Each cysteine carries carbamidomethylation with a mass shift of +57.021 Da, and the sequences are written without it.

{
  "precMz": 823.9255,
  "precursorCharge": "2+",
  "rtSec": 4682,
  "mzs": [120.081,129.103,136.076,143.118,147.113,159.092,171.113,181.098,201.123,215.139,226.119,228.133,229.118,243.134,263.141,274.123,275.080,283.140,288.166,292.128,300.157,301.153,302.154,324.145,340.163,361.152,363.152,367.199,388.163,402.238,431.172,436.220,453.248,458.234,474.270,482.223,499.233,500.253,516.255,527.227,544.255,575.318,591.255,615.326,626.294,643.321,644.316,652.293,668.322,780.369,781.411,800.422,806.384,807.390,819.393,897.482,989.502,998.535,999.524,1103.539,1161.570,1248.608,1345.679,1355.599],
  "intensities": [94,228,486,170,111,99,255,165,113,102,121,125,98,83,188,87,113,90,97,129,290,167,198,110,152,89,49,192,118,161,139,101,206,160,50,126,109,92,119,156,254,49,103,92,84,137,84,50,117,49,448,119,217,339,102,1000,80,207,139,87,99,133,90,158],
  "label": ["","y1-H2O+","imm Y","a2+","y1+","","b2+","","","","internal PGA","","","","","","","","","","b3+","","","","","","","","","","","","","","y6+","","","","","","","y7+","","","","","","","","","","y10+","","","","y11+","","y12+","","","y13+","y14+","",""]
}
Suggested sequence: GIEVSYTPPGATGGVGGK (confidence 99%)
Error: +3.2 ppm
Cleavages seen: 10 of 17
Order not shown by the fragments: G1-I2, P9-A11, G13-G17

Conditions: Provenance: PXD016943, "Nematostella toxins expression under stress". Species of origin: Nematostella vectensis. The sample: material: whole polyps (3 females pooled); strain: North Carolina population; treatment: control (20 °C, normal conditions). The sample was digested using trypsin. Setup: Q Exactive, HCD.